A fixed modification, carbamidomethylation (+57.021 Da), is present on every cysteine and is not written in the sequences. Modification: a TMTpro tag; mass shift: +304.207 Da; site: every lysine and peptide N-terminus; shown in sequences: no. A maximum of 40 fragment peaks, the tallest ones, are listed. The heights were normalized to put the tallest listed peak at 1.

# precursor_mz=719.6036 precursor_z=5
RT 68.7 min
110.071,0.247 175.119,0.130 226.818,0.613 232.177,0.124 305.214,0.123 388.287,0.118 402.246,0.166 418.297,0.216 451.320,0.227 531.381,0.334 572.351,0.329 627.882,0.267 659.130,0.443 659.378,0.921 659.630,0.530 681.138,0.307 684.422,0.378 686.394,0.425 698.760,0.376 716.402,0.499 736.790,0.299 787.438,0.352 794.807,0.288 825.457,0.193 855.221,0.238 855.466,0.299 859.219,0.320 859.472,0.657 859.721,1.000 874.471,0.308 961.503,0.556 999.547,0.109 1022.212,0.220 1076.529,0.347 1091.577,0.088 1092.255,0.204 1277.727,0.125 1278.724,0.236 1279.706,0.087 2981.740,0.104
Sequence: ILPELKDDKEISSHDSSTNGLINR 90%
Formula: C137[13C]21H264N36[15N]6O51; Calculated mass: 3592.9882 Da; Precursor error: -1.8 ppm; Backbone bonds with an ion: 11 of 23
Labelled peaks: Imm-H (110.07); y1 (175.12); whole tag (305.21); y3 (402.25); b1 (418.30); b2 (531.38); y5 (572.35); y6 (686.39); b10^3+ (698.76); y7 (787.44); y8 (874.47); y9 (961.50); y10 (1076.53)

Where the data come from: The proteins were cleaved with trypsin. The instrument used was Orbitrap Fusion Lumos.